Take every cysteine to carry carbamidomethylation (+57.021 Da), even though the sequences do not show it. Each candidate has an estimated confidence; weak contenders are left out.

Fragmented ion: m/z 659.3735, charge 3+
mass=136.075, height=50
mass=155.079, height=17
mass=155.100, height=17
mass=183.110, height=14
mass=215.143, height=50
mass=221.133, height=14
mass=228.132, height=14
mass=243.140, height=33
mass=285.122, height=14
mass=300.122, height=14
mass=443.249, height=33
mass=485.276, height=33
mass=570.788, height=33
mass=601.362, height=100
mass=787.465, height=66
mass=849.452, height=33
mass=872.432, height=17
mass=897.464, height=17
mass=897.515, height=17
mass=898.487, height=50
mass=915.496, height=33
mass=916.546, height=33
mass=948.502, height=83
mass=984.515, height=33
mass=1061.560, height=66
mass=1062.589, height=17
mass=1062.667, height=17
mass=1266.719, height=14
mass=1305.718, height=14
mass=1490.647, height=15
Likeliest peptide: LTFKETEVIQSVINNLK [90%]
Explained intensity: 50%; Cleavages seen: 6 of 16; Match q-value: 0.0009; Precursor neutral mass: 1975.099 Da; Stretches of unproven order: L1-T2, F3-E7, I9-Q10, S11-V12, I13-L16
Fragment annotation:
mass=136.075, height=50 [?]
mass=155.079, height=17 [?]
mass=155.100, height=17 [?]
mass=183.110, height=14 [?]
mass=215.143, height=50 [b2]
mass=221.133, height=14 [?]
mass=228.132, height=14 [int IN]
mass=243.140, height=33 [?]
mass=285.122, height=14 [?]
mass=300.122, height=14 [?]
mass=443.249, height=33 [int TEVI]
mass=485.276, height=33 [?]
mass=570.788, height=33 [?]
mass=601.362, height=100 [y5]
mass=787.465, height=66 [y7]
mass=849.452, height=33 [b7]
mass=872.432, height=17 [?]
mass=897.464, height=17 [?]
mass=897.515, height=17 [y8-H2O]
mass=898.487, height=50 [y8-NH3]
mass=915.496, height=33 [b16^2]
mass=916.546, height=33 [?]
mass=948.502, height=83 [b8]
mass=984.515, height=33 [?]
mass=1061.560, height=66 [?]
mass=1062.589, height=17 [?]
mass=1062.667, height=17 [?]
mass=1266.719, height=14 [?]
mass=1305.718, height=14 [?]
mass=1490.647, height=15 [?]

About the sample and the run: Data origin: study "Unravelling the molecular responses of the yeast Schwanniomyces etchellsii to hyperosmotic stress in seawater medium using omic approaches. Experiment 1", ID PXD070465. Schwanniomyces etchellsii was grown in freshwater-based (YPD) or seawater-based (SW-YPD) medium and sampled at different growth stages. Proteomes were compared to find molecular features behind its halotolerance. Sample conditions: organism: Schwanniomyces etchellsii; strain: CECT 11406; material: yeast cells. Enzymatic digestion was performed using trypsin. Mass spectrometer: TripleTOF 6600+.